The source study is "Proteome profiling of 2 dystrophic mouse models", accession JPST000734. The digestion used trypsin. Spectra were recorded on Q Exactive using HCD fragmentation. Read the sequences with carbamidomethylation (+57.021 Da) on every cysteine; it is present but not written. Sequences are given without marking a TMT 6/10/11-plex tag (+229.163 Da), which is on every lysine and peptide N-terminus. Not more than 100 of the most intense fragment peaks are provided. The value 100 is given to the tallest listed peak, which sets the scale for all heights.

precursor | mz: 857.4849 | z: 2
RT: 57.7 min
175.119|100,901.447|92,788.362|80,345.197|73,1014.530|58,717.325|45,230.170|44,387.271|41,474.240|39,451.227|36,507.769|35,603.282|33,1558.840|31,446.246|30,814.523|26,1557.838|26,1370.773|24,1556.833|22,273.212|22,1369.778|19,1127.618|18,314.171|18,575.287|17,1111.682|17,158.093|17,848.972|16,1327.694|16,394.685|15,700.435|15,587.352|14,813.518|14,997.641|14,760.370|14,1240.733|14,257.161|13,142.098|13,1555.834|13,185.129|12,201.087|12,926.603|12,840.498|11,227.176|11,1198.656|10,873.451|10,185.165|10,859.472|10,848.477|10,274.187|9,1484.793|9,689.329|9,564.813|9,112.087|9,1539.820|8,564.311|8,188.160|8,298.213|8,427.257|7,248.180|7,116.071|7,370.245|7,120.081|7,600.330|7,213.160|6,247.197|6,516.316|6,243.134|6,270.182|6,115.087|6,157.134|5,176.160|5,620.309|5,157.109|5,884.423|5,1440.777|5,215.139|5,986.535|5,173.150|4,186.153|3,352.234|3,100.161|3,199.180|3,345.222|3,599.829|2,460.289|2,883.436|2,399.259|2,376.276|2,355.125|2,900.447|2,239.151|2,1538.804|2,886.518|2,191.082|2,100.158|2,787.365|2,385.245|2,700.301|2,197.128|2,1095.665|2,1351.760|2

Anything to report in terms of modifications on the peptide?
Modifications to report: none.

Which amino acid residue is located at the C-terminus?
Arginine, i.e. R.

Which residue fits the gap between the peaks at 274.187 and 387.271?
The difference is 113.084, which corresponds to leucine or isoleucine (L/I), residue mass 113.084.

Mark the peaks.
y1 at 175.12, b6 at 901.45, b5 at 788.36, b1 at 345.20, b7 at 1014.53, b4 at 717.33, intact tag at 230.17, y3 at 387.27, b2 at 474.24, b3 at 603.28, a2 at 446.25, y12 isotope at 1370.77, y12 at 1369.78, b8 at 1127.62, LAE internal at 314.17, a3 at 575.29, y10 at 1111.68, y1-17 at 158.09, p-17^2+ at 848.97, b10 at 1327.69, y6 at 700.44, y5 at 587.35, y7 at 813.52, y9 at 997.64, a5 at 760.37, y11 at 1240.73, y2-17 at 257.16, AL internal at 185.13, AE internal at 201.09, y8 at 926.60, LL internal at 227.18, b9 at 1198.66, a6 at 873.45, LV-28 internal at 185.17, p-18^2+ at 848.48, y2 at 274.19, a4 at 689.33, immonium R-17 at 112.09, ALL internal at 298.21, LLAE internal at 427.26, y3-17 at 370.25, LV internal at 213.16, y4 at 516.32, EL internal at 243.13, AL-28 internal at 157.13, y1-18 at 157.11, b6-17 at 884.42, b11 at 1440.78, EL-28 internal at 215.14, a7 at 986.54, LL-28 internal at 199.18, b6-18 at 883.44, b4-17 at 700.30, y12-18 at 1351.76

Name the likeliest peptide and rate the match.
#1 DEENALLLAELVR - secure